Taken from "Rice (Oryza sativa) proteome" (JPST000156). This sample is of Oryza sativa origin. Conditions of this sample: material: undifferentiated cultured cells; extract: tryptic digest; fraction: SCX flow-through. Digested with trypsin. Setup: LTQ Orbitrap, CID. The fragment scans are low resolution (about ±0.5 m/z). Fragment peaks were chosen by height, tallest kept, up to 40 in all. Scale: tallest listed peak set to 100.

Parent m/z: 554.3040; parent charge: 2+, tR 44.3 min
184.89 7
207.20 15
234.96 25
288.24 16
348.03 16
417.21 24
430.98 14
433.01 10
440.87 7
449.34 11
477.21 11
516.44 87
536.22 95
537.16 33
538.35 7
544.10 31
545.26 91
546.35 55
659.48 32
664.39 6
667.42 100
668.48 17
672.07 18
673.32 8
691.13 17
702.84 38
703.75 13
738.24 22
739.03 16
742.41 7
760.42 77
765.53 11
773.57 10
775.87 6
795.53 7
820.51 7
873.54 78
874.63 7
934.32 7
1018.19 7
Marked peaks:
y2 288.24
y3 417.21
y4 546.35
y5 659.48
y6 760.42
y7 873.54
b2 234.96
b3 348.03
b4 449.34
b6 691.13
b7 820.51
y6-18 742.41
a2 207.20
parent-18^2 545.26
y7 isotope 874.63
Putative peptide: AYLTLEELR
Conf.: confident
Mods: none | Precursor neutral mass: 1106.593 Da | Order taken from the database: A1-Y2, L8-R9